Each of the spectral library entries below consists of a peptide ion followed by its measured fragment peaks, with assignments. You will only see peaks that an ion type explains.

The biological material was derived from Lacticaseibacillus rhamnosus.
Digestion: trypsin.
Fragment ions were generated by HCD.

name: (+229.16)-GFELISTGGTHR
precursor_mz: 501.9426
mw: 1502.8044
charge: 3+
mz_values: [110.071,161.092,175.119,189.087,230.170,264.138,287.191,295.151,305.657,312.178,314.662,358.178,406.265,434.260,470.247,510.243,527.268,535.308,563.303,628.317,648.392,676.387,697.338,698.326,715.348,789.471,828.431,858.492,876.502]
intensity_values: [7,6,19,3,3,5,3,4,4,3,8,5,4,14,7,3,38,11,100,23,14,93,3,4,68,9,7,5,3]
ann: ["imm H","internal ST-CO","y1","internal ST","intact tag","y5++","b1","y2-NH3","y6-H2O++","y2","y6++","y7++","a2","b2","y4","y5-NH3","y5","a3","b3","y6","a4","b4","y7-H2O","y7-NH3","y7","b5","y8","b6-H2O","b6"]
Estimated confidence: 0.99

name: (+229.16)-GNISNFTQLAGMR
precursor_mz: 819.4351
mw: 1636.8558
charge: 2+
mz_values: [120.081,175.119,230.171,287.191,346.154,401.235,486.325,514.319,601.350,715.393,810.432,810.926,862.462,963.511,1091.568,1124.550,1204.654,1237.628,1332.707,1351.679]
intensity_values: [31,63,79,25,24,48,27,39,26,26,21,100,29,32,32,48,18,18,18,23]
ann: ["imm F","y1","intact tag","b1","y3-NH3","b2","a3","b3","b4","b5","precursor-H2O++","precursor-NH3++","b6","b7","b8","y10","b9","y11","b11","y12"]
Estimated confidence: 0.99

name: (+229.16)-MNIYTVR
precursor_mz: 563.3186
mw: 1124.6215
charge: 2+
mz_values: [136.076,175.119,230.170,475.254,560.345,588.338,751.404,765.430,852.455]
intensity_values: [49,78,100,48,32,50,36,24,48]
ann: ["imm Y","y1","intact tag","b2","a3","b3","b4","y6","b5"]
Estimated confidence: 0.95

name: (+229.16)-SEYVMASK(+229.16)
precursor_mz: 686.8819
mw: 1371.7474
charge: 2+
mz_values: [230.170,289.207,317.203,376.277,418.249,446.245,463.308,534.344,581.313,609.308,665.385,677.876,678.373,680.380,708.376,764.454,839.416,910.452,927.517,997.484,1056.559]
intensity_values: [100,10,23,25,16,59,36,35,8,46,60,22,24,11,55,33,32,26,30,12,15]
ann: ["intact tag","a1","b1","y1","a2","b2","y2","y3","a3","b3","y4","precursor-H2O++","precursor-NH3++","a4","b4","y5","b5","b6","y6","b7","y7"]
Estimated confidence: 0.99